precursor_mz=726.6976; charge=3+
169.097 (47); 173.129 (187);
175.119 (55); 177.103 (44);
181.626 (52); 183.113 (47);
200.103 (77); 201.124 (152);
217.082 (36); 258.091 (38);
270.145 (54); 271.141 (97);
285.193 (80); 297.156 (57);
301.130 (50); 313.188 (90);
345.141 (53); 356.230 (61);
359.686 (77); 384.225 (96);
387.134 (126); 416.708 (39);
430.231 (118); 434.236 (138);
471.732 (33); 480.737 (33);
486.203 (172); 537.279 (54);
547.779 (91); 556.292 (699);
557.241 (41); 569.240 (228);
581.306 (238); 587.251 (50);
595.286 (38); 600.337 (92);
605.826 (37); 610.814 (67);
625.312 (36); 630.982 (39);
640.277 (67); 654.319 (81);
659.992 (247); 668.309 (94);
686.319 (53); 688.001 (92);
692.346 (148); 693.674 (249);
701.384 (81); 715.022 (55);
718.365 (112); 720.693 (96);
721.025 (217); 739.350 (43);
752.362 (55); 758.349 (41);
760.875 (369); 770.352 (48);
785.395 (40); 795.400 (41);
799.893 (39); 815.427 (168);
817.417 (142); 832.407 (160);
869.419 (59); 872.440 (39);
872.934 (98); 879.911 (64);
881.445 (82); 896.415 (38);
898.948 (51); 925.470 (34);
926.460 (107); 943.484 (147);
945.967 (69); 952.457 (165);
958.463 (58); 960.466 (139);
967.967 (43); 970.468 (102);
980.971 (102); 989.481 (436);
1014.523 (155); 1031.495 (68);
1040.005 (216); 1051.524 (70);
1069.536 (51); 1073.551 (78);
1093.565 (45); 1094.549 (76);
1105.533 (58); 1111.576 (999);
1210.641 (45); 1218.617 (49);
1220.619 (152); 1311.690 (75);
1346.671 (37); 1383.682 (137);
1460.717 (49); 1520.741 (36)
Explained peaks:
m/z 175.119: y_1 +R
m/z 434.236: y_4 +TSA
m/z 581.306: y_5 +F
m/z 718.365: y_6 +H
m/z 359.686: y_6 2+
m/z 832.407: y_7 +N
m/z 416.708: y_7 2+
m/z 960.466: y_8 +Q
m/z 480.737: y_8 2+
m/z 1073.551: y_9 +I
m/z 537.279: y_9 2+
m/z 1220.619: y_10 +F
m/z 610.814: y_10 2+
m/z 1383.682: y_11 +Y
m/z 692.346: y_11 2+
m/z 1520.741: y_12 +H
m/z 760.875: y_12 2+
m/z 817.417: y_13 2+ +L
m/z 881.445: y_14 2+ +Q
m/z 945.967: y_15 2+ +E
m/z 630.982: y_15 3+
m/z 989.481: y_16 2+ +S
m/z 659.992: y_16 3+
m/z 1040.005: y_17 2+ +T
m/z 693.674: y_17 3+
m/z 201.124: b_2 +VT
m/z 795.400: b_7
m/z 958.463: b_8 +Y
m/z 1105.533: b_9 +F
m/z 1218.617: b_10 +I
m/z 1346.671: b_11 +Q
m/z 1460.717: b_12 +N
m/z 872.934: b_14 2+ +HF
m/z 471.732: y_8-H2O 2+
m/z 752.362: y_12-NH3 2+
m/z 872.440: y_14-H2O 2+
m/z 980.971: y_16-NH3 2+
m/z 1031.495: y_17-NH3 2+
m/z 183.113: b_2-H2O
m/z 270.145: b_3-H2O
m/z 173.129: a_2
m/z 720.693: parent-H2O 3+
m/z 721.025: parent-NH3 3+
m/z 217.082: SE internal
m/z 301.130: HY internal
m/z 345.141: SEQ internal
Top hit: VTSEQLHYFIQNHFTSAR - confident
Mods: none | Precursor mass error: +2.6 ppm | Explained intensity: 47% | Bonds covered: 15 of 17 | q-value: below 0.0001 | Source protein: Cytochrome b-c1 complex subunit 2, mitochondrial (LOC100750822, G3IGA2) | Protein positions: 200-217 | Observed mass: 2177.071 Da | Order not fixed by the main ion series: T15-A17

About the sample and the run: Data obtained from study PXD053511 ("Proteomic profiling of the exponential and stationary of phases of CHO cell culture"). Taxon: Cricetulus griseus. Conditions of this sample: strain: CHO-K1GS (non-antibody producing); material: cell pellet; medium: CD FortiCHO with 4 mM L-glutamine; treatment: cycloheximide before harvest; dose: 100 µg/ml for 5 min; time: 96 h (exponential phase). The protease used was trypsin. Spectra were acquired by HCD fragmentation; the instrument was Orbitrap Eclipse.